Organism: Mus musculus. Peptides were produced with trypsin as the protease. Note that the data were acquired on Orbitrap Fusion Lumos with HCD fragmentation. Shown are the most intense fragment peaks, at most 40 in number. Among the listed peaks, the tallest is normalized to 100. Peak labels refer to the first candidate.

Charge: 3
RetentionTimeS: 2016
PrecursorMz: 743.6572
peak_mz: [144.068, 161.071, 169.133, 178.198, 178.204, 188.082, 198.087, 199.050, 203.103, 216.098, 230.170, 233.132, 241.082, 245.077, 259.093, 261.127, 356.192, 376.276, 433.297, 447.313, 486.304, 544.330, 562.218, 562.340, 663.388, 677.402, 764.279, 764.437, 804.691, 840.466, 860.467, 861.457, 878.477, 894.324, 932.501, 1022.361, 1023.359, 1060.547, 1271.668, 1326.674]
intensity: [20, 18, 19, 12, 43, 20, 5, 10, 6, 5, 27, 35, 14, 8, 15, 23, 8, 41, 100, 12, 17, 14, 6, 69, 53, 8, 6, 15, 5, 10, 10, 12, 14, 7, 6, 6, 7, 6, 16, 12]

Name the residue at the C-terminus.
Lysine (K).

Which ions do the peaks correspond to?
198.087 → int NT-H2O
203.103 → int TT
216.098 → int NT
230.170 → intact tag
233.132 → a(2)
241.082 → int EE-H2O
245.077 → int ED
259.093 → int EE
261.127 → b(2)
376.276 → y(1)
433.297 → y(2)
544.330 → y(3)-H2O
562.218 → b(5)
562.340 → y(3)
663.388 → y(4)
764.279 → b(7)
764.437 → y(5)
860.467 → y(6)-H2O
861.457 → y(6)-NH3
878.477 → y(6)
1022.361 → b(9)
1023.359 → b(9) iso1
1060.547 → y(8)-H2O

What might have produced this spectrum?
M[Oxidation]LGEDSDEEEEANTTEGK[TMT6plex], probability 0.99

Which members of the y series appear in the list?
y1, y2, y3, y4, y5 and y6.